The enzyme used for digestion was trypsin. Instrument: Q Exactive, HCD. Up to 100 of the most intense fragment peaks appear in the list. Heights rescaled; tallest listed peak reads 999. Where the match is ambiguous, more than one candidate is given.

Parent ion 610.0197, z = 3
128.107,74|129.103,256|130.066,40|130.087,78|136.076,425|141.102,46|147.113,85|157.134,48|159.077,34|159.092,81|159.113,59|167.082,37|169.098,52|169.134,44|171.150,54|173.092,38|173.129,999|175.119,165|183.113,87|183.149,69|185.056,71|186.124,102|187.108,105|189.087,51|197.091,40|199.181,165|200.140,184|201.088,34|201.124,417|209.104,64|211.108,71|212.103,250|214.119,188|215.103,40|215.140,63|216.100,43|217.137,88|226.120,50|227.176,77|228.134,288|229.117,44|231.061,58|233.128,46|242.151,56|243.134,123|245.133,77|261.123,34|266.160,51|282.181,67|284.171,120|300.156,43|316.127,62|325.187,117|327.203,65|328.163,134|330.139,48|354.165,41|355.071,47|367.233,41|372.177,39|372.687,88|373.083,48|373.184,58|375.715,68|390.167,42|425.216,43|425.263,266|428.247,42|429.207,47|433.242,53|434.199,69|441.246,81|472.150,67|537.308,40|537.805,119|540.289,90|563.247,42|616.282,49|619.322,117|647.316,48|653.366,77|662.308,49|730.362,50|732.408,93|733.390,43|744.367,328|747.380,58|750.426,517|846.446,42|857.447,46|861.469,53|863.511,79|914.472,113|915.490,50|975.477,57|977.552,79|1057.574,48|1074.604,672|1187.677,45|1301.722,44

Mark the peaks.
{"y(1)": 175.119, "y(3)": 425.263, "y(4)": 540.289, "y(5)": 653.366, "y(6)": 750.426, "y(6)^2+": 375.715, "y(7)": 863.511, "y(8)": 977.552, "y(9)": 1074.604, "y(9)^2+": 537.805, "y(10)": 1187.677, "y(11)": 1301.722, "b(2)": 201.124, "b(4)": 428.247, "y(6)-18": 732.408, "y(6)-17": 733.390, "y(9)-17": 1057.574, "b(2)-18": 183.113, "a(2)": 173.129, "int(NIP)": 325.187, "int(VLN)": 327.203, "int(NVN)": 328.163, "int(LNVN)": 441.246}

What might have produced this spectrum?
1. TVLNVNIPNLPLDHIR: near certain, 99%

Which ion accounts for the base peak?
The signal at m/z 173.129 is annotated a(2): the first 2 residues (TV), charge 1+, minus CO.

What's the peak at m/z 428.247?
Identity of m/z 428.247: b(4) - the first 4 residues (TVLN), charge 1+.